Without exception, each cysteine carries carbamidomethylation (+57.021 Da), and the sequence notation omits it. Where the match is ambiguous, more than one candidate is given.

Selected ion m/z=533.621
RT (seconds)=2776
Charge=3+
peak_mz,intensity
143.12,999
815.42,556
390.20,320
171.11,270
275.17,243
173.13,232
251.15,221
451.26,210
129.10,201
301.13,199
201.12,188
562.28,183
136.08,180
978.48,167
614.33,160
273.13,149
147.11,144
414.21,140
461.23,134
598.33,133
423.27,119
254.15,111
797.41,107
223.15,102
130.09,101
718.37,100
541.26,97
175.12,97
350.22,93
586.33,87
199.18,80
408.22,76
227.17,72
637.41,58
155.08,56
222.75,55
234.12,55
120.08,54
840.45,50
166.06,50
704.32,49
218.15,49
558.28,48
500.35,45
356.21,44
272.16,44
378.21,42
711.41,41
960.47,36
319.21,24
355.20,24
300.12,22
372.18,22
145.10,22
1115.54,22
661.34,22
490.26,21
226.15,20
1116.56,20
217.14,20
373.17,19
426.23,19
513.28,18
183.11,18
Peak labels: 129.10 [y1-H2O]; 130.09 [y1-NH3]; 136.08 [imm. Y]; 143.12 [a2]; 147.11 [y1]; 155.08 [int(PG)]; 171.11 [b2]; 201.12 [y2-NH3]; 218.15 [y2]; 223.15 [int(LH-CO)]; 251.15 [int(LH)]; 254.15 [b3-H2O]; 272.16 [b3]; 273.13 [y6-NH3++]; 275.17 [y3]; 301.13 [int(HY)]; 350.22 [int(VLH)]; 355.20 [int(PGVT)]; 372.18 [y4-H2O]; 373.17 [y4-NH3]; 390.20 [y4]; 408.22 [y9++]; 414.21 [int(LHY)]; 426.23 [int(PGVTA)]; 451.26 [int(TVLH)]; 461.23 [y5]; 513.28 [int(VLHY)]; 541.26 [int(PGVTAN[Deamidated])]; 558.28 [y11++]; 562.28 [y6]; 661.34 [y7]; 718.37 [y8]; 797.41 [y9-H2O]; 815.42 [y9]; 960.47 [y10-H2O]; 978.48 [y10]; 1115.54 [y11]
Proposed peptide: AVTVLHYPGVTAN[Deamidated]GAK (very high)
Modifications: deamidation on N13
Chemical formula: C72H115N19O22
Calculated monoisotopic mass: 1597.8464 Da
Explained intensity: 77%
Residues whose order the peaks leave open: A1-V2, V4-L5

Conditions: The sample analysed here came from Mus musculus. Digestion: trypsin. MS2 spectra: HCD, acquired on Q Exactive HF.